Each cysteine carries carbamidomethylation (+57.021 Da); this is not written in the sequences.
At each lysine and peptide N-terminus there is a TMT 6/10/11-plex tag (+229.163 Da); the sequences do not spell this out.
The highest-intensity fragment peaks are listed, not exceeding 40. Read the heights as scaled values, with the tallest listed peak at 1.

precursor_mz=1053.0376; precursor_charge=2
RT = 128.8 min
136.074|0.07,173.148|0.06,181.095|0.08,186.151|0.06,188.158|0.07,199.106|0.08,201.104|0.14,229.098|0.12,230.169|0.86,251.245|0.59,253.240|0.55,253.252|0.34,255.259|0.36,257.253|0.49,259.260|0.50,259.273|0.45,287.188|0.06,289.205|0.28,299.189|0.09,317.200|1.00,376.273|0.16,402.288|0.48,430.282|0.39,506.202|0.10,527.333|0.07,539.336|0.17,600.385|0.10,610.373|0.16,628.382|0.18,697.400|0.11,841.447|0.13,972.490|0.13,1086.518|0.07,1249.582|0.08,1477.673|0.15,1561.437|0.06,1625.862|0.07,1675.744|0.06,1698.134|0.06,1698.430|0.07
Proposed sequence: SLPTPMYNMGSSAYK (secure, 99%)
Elemental formula: C88[13C]8H151N19[15N]2O27S2; Theoretical neutral mass: 2104.0739 Da; Precursor error: -6.3 ppm; Matched intensity: 52%; Bond coverage: 12 of 14; Neutral mass: 2104.061 Da; Termini: one end was not made by the enzyme
Identified fragments: b1 (317.200); whole tag (230.169); a2 (402.288); b2 (430.282); a1 (289.205); b4 (628.382); y2 (539.336); y3 (610.373); y1 (376.273); y11 (1477.673); y6 (841.447); y7 (972.490); y4 (697.400); int. PMYN (506.202); a4 (600.385); y9 (1249.582); y8 (1086.518); b3 (527.333); immonium Y (136.074)

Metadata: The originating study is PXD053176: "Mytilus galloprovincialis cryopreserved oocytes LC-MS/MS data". The specimen is from Mytilus galloprovincialis. Experimental condition: material: oocytes; multiplexed conditions: seawater control, DMSO 1.5 M, ethylene glycol 1.5 M, each cryoprotectant with flash freezing or monitored slow freezing; fraction: 7. Digestion: trypsin. Data acquired on LTQ Orbitrap Elite.